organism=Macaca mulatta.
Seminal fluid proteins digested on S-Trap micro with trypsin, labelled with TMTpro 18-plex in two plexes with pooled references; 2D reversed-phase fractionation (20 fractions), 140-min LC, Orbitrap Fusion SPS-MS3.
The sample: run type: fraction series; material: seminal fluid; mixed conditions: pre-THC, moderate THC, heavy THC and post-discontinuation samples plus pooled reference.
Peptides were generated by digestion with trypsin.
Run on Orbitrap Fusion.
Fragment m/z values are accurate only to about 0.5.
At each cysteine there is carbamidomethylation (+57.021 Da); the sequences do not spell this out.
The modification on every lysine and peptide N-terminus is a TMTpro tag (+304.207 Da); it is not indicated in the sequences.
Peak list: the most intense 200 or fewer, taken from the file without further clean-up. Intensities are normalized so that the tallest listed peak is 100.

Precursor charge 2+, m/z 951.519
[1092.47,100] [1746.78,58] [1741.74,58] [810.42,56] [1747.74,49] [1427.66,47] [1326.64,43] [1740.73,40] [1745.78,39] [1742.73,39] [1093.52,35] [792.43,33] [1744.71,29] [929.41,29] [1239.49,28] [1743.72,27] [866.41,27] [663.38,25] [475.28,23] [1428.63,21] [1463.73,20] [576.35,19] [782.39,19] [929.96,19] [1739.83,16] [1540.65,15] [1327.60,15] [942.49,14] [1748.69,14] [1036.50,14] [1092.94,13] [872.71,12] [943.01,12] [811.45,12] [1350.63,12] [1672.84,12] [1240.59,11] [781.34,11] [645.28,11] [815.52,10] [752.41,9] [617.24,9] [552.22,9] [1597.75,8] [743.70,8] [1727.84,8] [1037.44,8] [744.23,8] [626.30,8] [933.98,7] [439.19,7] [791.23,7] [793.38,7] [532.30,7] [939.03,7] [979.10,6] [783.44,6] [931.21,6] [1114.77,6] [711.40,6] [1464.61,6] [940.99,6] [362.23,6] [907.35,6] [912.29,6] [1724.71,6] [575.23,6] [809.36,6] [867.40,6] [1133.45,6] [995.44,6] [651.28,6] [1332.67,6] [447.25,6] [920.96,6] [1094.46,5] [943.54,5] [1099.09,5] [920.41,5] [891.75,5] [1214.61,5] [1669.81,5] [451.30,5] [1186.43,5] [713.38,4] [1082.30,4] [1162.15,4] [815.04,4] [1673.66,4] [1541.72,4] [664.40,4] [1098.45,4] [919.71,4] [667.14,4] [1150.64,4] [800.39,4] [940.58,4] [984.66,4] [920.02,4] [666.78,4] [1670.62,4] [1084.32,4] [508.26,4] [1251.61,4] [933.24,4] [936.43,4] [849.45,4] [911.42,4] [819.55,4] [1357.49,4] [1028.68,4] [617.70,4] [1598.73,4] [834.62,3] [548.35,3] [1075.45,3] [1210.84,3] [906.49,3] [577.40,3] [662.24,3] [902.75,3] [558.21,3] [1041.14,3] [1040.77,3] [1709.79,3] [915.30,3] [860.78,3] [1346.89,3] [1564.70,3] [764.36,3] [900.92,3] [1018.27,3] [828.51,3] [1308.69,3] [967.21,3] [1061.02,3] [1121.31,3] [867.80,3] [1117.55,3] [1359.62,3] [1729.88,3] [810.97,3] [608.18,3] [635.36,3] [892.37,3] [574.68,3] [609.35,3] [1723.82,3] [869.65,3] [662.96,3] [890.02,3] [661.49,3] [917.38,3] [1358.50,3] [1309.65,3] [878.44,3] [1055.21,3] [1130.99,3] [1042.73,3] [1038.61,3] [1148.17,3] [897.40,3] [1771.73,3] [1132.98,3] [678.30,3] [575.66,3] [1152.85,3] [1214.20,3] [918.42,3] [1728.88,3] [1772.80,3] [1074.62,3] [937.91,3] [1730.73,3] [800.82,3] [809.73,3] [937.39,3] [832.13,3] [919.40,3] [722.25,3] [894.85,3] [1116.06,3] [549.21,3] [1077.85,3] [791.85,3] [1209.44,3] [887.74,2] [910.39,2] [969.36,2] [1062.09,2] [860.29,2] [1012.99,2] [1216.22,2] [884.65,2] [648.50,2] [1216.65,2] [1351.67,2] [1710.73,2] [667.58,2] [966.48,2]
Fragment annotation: y3 +TYR (439.19), y4 +I (552.22), y5 +V (651.28), y6 +T (752.41), y7 +N (866.41), y8 +E (995.44), y9 +P (1092.47), y10 +F (1239.49), y11 +S (1326.64), y12 +T (1427.66), y13 +L (1540.65), b1 +G (362.23), b2 +L (475.28), b3 +T (576.35), b4 +S (663.38), b5 +F (810.42), b7 +PE (1036.50), b8 +N (1150.64), b9 +T (1251.61), b10 +V (1350.63), b11 +I (1463.73), b12 +T (1564.70), b13 +Y (1727.84), y9-NH3 (1075.45), b4-H2O (645.28), b5-H2O (792.43), b10-H2O (1332.67), a2 (447.25), a3 (548.35), a4 (635.36), a5 (782.39), precursor-H2O²⁺ (942.49), b3 isotope (577.40), b4 isotope (664.40), b5-H2O isotope (793.38), y7 isotope (867.40), b7 isotope (1037.44), y10 isotope (1240.59), y11 isotope (1327.60), b10 isotope (1351.67), y12 isotope (1428.63), b11 isotope (1464.61), y13 isotope (1541.72), b13 isotope (1728.88)
Suggested sequence: GLTSFPENTVITYR 0.99
Formula: C80[13C]7H137N19[15N]2O26
Calculated mass: 1901.0219 Da
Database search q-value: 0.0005
Measured neutral mass: 1901.023 Da
Residues the ladder does not order: none